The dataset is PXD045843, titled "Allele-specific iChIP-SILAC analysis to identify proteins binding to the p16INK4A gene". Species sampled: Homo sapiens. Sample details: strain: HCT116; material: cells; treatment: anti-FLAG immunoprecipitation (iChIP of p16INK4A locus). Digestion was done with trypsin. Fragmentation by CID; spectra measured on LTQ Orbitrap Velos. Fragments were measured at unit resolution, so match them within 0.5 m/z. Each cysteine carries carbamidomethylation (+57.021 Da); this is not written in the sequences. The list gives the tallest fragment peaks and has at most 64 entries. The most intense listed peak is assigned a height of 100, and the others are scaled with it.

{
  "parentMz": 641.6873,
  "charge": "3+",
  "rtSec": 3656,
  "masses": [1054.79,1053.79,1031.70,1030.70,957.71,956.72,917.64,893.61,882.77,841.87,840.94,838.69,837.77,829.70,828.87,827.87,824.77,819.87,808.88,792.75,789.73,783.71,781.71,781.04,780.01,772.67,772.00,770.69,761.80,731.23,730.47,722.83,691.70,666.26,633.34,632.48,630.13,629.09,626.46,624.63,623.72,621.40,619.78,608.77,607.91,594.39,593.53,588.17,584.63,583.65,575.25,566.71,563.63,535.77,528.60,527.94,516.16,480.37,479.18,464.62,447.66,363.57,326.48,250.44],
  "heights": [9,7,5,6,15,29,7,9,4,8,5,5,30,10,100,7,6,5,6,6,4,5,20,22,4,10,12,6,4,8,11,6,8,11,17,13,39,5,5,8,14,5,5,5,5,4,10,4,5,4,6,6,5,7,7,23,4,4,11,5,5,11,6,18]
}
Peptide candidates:
  GSYGDLGGPIITTQVTIPK[Label:13C(6)] (prob. 0.99)
Elemental formula: C80[13C]6H141N21O28
Source protein: Heterogeneous nuclear ribonucleoprotein K (HNRNPK, P61978)
Location: 378-396
Organism: Homo sapiens
Measured neutral mass: 1922.040 Da
Order not shown by the fragments: G1-Y3, G4-D5, G7-I10, P18-K19
Marked peaks: 828.87 -> b17-H2O++ | 837.77 -> b17++ | 781.04 -> b16++ | 250.44 -> y2+ | 632.48 -> b7-H2O+ | 363.57 -> y3+ | 666.26 -> y13++ | 730.47 -> b15++ | 593.53 -> b6+ | 893.61 -> y8+ | 691.70 -> y6+ | 917.64 -> b10+ | 1030.70 -> b11+ | 808.88 -> y16++ | 722.83 -> y14++ | 792.75 -> y7+ | 464.62 -> y4+ | 1031.70 -> b11+ isotope | 563.63 -> y5+ | 516.16 -> b11++ | 594.39 -> b6+ isotope